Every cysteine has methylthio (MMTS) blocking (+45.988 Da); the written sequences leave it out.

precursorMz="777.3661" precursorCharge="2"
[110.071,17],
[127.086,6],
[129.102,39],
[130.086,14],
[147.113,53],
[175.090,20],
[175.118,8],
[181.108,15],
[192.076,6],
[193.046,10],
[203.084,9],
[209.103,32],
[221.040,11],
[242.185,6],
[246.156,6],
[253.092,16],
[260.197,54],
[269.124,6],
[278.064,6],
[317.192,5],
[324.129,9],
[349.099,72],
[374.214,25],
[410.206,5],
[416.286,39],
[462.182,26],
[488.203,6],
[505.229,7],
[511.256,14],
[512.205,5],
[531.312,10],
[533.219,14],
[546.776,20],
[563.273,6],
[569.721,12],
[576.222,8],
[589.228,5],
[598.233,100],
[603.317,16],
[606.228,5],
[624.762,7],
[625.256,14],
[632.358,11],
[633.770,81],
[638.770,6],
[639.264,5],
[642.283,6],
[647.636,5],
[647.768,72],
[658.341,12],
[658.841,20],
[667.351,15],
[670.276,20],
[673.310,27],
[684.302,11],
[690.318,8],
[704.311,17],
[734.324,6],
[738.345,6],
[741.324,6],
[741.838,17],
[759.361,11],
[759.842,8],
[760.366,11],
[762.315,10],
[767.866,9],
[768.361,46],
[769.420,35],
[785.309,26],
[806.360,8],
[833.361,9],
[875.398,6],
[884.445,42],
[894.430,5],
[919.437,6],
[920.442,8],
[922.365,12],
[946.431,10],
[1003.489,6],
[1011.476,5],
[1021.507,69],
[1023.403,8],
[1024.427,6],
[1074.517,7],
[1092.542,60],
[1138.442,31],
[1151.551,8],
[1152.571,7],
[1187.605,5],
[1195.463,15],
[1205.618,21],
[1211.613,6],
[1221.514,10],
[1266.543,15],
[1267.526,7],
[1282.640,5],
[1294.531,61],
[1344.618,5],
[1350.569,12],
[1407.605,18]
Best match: ACQLAHDHTDGVIK
Chance of being right: 99%
Chemical formula: C64H104N20O21S2
Calculated mass: 1552.7126 Da
Bonds covered: 13 of 13
Stretches of unproven order: none
Assigned peaks: 110.071 (Imm-H), 129.102 (y1-H2O), 130.086 (y1-NH3), 147.113 (y1), 181.108 (AH-CO internal), 193.046 (a2), 209.103 (AH internal), 221.040 (b2), 242.185 (y2-H2O), 253.092 (HD internal), 260.197 (y2), 278.064 (CQ internal), 324.129 (AHD internal), 349.099 (b3), 416.286 (y4), 462.182 (b4), 505.229 (a5), 511.256 (y9(2+)), 512.205 (b9(2+)), 531.312 (y5), 533.219 (b5), 546.776 (y10(2+)), 569.721 (b10(2+)), 589.228 (b11-H2O(2+)), 598.233 (b11(2+)), 603.317 (y11(2+)), 632.358 (y6), 638.770 (b12-H2O(2+)), 639.264 (b12-NH3(2+)), 642.283 (a6), 647.768 (b12(2+)), 658.341 (y12-H2O(2+)), 658.841 (y12-NH3(2+)), 667.351 (y12(2+)), 670.276 (b6), 704.311 (b13(2+)), 741.838 (y13(2+)), 768.361 (parent-H2O(2+)), 769.420 (y7), 785.309 (b7), 884.445 (y8), 922.365 (b8), 1003.489 (y9-H2O), 1021.507 (y9), 1023.403 (b9), 1074.517 (y10-H2O), 1092.542 (y10), 1138.442 (b10), 1187.605 (y11-H2O), 1195.463 (b11), 1205.618 (y11), 1294.531 (b12), 1407.605 (b13)

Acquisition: This one is from Rattus norvegicus. The sample: strain: BXH6 recombinant inbred; material: liver; genotype: wild type. Digestion enzyme: trypsin. How were the spectra acquired? On Orbitrap Exploris 480, using HCD.